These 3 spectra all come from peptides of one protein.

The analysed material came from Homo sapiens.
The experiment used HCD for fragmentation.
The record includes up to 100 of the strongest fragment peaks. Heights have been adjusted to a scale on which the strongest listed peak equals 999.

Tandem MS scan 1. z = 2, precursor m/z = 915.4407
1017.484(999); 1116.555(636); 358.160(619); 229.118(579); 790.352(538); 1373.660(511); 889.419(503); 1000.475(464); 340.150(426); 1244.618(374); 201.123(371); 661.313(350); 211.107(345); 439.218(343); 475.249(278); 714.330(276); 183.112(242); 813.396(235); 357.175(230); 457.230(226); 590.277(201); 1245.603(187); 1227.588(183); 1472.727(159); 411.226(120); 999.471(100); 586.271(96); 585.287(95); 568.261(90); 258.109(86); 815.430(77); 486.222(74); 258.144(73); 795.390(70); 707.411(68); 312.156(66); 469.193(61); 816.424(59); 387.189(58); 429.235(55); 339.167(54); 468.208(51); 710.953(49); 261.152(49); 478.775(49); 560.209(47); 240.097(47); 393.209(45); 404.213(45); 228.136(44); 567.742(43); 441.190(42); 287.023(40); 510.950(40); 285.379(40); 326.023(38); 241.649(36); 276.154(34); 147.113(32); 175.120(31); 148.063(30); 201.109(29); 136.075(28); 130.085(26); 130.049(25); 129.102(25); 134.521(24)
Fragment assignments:
y1	147.113
y2	276.154
y3	404.213
y4	475.249
y5	590.277
y6	661.313
y7	790.352
y8	889.419
y9	1017.484
y10	1116.555
y11	1244.618
y12	1373.660
y13	1472.727
b2	229.118
b3	358.160
b4	457.230
b5	586.271
b6	714.330
b7	813.396
y1-H2O	129.102
y1-NH3	130.085
y2-H2O	258.144
y3-NH3	387.189
y9-H2O	999.471
y11-NH3	1227.588
b2-H2O	211.107
b3-H2O	340.150
b4-H2O	439.218
b5-H2O	568.261
b7-H2O	795.390
a2	201.123
a4	429.235
int QV	228.136
int EQ-H2O	240.097
int EQ	258.109
int VEQ-H2O	339.167
int VEQ	357.175
int EVEQ	486.222
First choice: EVEVEQVQVEADAQEK
ID confidence: 99%

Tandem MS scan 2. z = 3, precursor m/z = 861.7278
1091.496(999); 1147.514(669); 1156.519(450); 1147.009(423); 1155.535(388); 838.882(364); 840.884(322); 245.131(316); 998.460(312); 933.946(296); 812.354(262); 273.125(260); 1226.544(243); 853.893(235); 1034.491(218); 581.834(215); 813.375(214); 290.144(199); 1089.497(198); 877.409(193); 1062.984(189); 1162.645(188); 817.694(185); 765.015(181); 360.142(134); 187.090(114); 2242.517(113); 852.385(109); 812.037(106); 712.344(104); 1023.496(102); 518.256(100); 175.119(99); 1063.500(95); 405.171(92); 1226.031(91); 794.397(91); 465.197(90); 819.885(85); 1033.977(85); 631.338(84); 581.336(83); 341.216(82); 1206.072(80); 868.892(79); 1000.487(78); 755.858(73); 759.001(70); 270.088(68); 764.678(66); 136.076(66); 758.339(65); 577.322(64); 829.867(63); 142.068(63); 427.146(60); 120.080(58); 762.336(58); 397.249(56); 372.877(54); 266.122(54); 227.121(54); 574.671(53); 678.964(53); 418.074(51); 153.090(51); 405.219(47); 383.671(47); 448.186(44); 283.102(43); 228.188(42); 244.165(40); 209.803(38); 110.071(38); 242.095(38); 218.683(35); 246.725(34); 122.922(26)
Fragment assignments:
y2	290.144
y3	405.171
y4	518.256
y5	631.338
y6	794.397
y9	1023.496
y12++	712.344
y14++	813.375
y15++	877.409
y16++	933.946
y17++	998.460
y18++	1062.984
y19++	1091.496
y20++	1155.535
b20++	1147.514
y15-NH3++	868.892
y20-NH3++	1147.009
y21-H2O++	1226.544
b7-H2O	812.354
Y immonium	136.076
First choice: LC[Carbamidomethyl]QGEELQSDRDETGAYLIDRD
ID confidence: 99%

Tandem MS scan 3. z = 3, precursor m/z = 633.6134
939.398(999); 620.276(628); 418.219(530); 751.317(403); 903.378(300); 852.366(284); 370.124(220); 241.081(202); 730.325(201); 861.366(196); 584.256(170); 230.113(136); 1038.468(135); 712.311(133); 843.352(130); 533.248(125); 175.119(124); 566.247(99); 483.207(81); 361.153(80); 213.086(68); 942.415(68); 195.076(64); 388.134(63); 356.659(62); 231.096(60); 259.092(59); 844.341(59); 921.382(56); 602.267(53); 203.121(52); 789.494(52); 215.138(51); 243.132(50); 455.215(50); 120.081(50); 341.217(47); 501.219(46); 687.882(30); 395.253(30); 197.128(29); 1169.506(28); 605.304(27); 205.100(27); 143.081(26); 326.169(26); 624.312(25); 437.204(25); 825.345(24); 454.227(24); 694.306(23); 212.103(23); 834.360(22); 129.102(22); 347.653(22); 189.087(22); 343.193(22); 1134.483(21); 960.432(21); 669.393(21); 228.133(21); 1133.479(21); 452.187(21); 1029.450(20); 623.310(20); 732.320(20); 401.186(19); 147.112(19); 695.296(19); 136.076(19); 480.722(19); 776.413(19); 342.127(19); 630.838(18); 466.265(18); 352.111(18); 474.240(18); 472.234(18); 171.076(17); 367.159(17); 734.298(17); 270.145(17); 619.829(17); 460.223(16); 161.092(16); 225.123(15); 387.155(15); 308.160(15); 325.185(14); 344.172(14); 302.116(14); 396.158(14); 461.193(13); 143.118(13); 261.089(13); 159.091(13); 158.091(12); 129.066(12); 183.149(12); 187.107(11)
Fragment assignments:
y1	175.119
y3	418.219
y4	533.248
y5	620.276
y6	751.317
y7	852.366
y8	939.398
y9	1038.468
y10	1169.506
b2	259.092
b3	388.134
b4	501.219
b5	602.267
b6	730.325
b7	861.366
b8	960.432
y1-NH3	158.091
y2-NH3	344.172
y6-NH3	734.298
y6-H2O++	367.159
y7-H2O	834.360
y8-H2O	921.382
y8-H2O++	461.193
b2-H2O	241.081
b3-H2O	370.124
b4-H2O	483.207
b5-H2O	584.256
b6-H2O	712.311
b7-H2O	843.352
b7-NH3	844.341
b8-H2O	942.415
b9-H2O	1029.450
a2	231.096
int ST-CO	161.092
int ST-H2O	171.076
int VS	187.107
int ST	189.087
int LT-H2O	197.128
int TQ-H2O	212.103
int LT	215.138
int EL-H2O	225.123
int TQ	230.113
int EL	243.132
int TQM	361.153
int TQMV	460.223
int LTQM	474.240
W immonium	159.091
First choice: EEELTQMVSTMSDGWR
ID confidence: 99%

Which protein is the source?
BTB/POZ domain-containing protein KCTD17 (KCTD17, Q8N5Z5).

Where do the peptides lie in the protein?
LCQGEELQSDRDETGAYLIDRD (53-74), EEELTQMVSTMSDGWR (144-159), EVEVEQVQVEADAQEK (222-237).

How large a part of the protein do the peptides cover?
The peptides cover 54 of the 314 residues, i.e. 17%.